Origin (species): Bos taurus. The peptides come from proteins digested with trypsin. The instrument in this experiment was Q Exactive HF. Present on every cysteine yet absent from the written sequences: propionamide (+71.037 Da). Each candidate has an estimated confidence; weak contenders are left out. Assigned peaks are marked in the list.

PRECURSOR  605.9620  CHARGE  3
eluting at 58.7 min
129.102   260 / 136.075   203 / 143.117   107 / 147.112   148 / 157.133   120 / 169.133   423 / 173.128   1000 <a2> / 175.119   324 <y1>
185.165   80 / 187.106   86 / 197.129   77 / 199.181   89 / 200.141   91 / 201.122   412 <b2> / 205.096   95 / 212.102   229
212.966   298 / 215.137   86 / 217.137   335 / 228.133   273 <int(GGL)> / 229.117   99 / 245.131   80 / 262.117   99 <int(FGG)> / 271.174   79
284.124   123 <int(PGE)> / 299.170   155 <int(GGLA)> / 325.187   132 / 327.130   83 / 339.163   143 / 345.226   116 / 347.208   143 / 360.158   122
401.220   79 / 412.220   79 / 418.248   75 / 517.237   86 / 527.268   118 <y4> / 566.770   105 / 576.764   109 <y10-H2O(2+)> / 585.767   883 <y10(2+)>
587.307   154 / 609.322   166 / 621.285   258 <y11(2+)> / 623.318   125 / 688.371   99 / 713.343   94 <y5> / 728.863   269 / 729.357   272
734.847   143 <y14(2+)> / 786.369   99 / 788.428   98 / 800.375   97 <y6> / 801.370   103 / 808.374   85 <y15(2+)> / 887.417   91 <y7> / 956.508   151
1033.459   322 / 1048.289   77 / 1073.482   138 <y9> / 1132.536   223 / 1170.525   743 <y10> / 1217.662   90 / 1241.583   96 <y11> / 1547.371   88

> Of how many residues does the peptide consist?
Residue count: 17.

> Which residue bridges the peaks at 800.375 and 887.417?
The interval measures 87.042 and matches serine (S), residue mass 87.032.

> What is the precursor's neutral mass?
1814.864 Da, calculated as (m/z − 1.00728) × 3.

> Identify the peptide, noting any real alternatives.
SLFGGLAPGESSWSQHR (99%)

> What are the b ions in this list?
b2.

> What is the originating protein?
WD repeat-containing protein 91 (WDR91, Q2HJE1), residues 313 to 329.